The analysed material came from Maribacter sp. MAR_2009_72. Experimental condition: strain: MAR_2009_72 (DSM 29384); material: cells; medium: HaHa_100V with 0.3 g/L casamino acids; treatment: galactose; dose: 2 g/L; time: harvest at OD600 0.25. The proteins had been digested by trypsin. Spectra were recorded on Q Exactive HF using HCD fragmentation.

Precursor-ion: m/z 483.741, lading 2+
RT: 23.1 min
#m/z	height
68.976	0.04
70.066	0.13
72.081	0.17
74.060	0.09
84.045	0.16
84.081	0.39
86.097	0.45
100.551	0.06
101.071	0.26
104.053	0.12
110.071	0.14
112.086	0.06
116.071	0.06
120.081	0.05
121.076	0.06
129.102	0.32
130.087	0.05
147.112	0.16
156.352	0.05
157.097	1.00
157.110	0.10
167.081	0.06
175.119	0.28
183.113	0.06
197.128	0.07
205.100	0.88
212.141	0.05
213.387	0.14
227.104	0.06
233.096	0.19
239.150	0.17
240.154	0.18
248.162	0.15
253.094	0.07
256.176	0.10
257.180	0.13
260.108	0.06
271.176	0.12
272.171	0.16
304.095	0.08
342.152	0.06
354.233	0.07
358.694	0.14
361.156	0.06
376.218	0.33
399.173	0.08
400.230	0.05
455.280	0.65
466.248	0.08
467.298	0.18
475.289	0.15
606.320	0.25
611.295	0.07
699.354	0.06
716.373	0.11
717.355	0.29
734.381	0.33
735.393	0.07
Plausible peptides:
1) TMQMVGATK, 99%
Formula: C39H71N11O13S2
Measured neutral mass: 965.467 Da
Order not shown by the fragments: T1-M2, G6-A7
Interpreted peaks:
mz,ion
72.08,imm V
74.06,a1
84.05,imm Q-NH3
84.08,imm K-NH3
101.07,imm Q
104.05,imm M
129.10,y1-H2O
130.09,y1-NH3
147.11,y1
205.10,a2
233.10,b2
248.16,y2
358.69,y7-H2O++
361.16,b3
376.22,y4
475.29,y5
606.32,y6
716.37,y7-H2O
717.36,y7-NH3
734.38,y7